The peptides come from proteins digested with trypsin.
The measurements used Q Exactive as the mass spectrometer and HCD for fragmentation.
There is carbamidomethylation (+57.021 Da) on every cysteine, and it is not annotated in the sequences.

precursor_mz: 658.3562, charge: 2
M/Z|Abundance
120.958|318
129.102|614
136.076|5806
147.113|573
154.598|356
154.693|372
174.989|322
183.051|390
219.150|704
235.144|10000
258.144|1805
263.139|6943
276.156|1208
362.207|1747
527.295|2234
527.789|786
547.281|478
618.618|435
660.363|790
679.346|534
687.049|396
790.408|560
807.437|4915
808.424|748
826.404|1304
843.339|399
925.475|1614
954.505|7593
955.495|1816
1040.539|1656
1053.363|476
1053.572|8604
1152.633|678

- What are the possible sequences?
  YVVFFIRDEK
Est. probability: 99%

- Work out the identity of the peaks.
  147.113 (y1) | 276.156 (y2) | 547.281 (y4) | 660.363 (y5) | 807.437 (y6) | 954.505 (y7) | 1053.572 (y8) | 527.295 (y8^2) | 1152.633 (y9) | 263.139 (b2) | 362.207 (b3) | 129.102 (y1-18) | 258.144 (y2-18) | 790.408 (y6-17) | 235.144 (a2) | 136.076 (imm Y)

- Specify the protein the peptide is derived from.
  Per a 16 allergen (A0A9E7VBS7), residues 26 to 35 (not unique: other genes encoding it, 1).